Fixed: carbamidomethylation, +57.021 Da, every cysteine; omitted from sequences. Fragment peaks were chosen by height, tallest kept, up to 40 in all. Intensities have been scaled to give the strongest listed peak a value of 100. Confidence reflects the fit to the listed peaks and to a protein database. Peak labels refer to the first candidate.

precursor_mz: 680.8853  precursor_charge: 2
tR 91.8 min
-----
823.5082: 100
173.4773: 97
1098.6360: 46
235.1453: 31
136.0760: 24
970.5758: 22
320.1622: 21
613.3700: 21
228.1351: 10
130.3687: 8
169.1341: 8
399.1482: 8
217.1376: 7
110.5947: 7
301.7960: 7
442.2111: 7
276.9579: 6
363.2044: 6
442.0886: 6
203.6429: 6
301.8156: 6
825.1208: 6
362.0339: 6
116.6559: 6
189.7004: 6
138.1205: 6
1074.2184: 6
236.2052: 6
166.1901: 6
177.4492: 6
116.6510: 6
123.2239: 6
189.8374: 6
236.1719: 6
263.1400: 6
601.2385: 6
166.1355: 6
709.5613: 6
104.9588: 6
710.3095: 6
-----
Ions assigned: 613.3700 is y5, 823.5082 is y7, 970.5758 is y8, 1098.6360 is y10, 263.1400 is b2, 320.1622 is b3, 235.1453 is a2, 228.1351 is int VGA, 136.0760 is imm(Y)
Peptide call: YVGAFPIPEVIR
ID confidence: fairly confident, 90%
Alternative assignments: none close
Molecular formula: C66H101N15O16
Calculated mass: 1359.7551 Da
Share of listed intensity explained: 50%
Bonds covered: 5 of 11
Protein match: Membrane protein, Bmp family (DVU_1067, Q72D62)
Location: 180-191
Taxon: Nitratidesulfovibrio vulgaris
Observed mass: 1359.756 Da
Residues whose order the peaks leave open: Y1-V2, P6-I7, P8-R12

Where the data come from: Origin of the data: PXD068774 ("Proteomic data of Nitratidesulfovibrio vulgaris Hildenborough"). The biological material was derived from Nitratidesulfovibrio vulgaris str. Hildenborough. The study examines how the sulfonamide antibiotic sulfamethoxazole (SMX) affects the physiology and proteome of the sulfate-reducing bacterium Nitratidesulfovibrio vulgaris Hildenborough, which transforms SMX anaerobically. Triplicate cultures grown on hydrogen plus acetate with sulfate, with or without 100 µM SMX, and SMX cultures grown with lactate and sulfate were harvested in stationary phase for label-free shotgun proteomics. The sample: strain: Hildenborough DSM 644; material: whole cell pellet; treatment: no sulfamethoxazole; dose: 0 µM; medium: hydrogen, acetate, sulfate; time: day 31, late stationary phase; extract: tryptic digest of crude extract. The digesting enzyme was trypsin. Tandem mass spectra were obtained on Orbitrap Fusion by means of HCD fragmentation.